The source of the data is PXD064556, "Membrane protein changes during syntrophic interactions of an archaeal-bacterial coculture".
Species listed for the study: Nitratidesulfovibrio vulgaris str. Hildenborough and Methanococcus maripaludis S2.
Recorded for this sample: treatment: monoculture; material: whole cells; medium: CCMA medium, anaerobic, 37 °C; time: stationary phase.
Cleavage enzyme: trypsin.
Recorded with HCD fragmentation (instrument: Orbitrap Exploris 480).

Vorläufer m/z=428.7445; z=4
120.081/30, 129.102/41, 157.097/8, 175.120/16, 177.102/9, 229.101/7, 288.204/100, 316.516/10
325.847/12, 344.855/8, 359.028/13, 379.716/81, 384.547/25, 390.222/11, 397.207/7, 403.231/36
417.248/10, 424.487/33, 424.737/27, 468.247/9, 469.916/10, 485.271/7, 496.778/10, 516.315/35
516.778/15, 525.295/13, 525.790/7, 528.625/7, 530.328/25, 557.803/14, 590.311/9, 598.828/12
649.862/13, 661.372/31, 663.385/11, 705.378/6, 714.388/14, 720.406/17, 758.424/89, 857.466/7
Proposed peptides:
- KGVEALKEHGFLDIR (0.99)
Elemental formula: C77H126N22O22
Monoisotopic mass: 1710.9417 Da
Mass error: +4.2 ppm
Intensity explained: 59%
Bonds covered: 12 of 14
Protein's organism: Methanococcus maripaludis
Neutral mass: 1710.949 Da
What each peak is: 120.08 -> Imm-F | 129.10 -> int GV-CO | 157.10 -> int GV | 175.12 -> y1+ | 288.20 -> y2+ | 397.21 -> b4-NH3+ | 403.23 -> y3+ | 424.49 -> p-NH3++++ | 424.74 -> p-NH3++++ 13C | 468.25 -> b5-NH3+ | 485.27 -> b5+ | 496.78 -> b9++ | 516.32 -> y4+ | 516.78 -> b10-NH3++ | 525.30 -> b10++ | 528.63 -> y14+++ | 557.80 -> y9++ | 590.31 -> b11-NH3++ | 598.83 -> b11++ | 649.86 -> y11++ | 663.39 -> y5+ | 705.38 -> y12-H2O++ | 714.39 -> y12++ | 720.41 -> y6+ | 857.47 -> y7+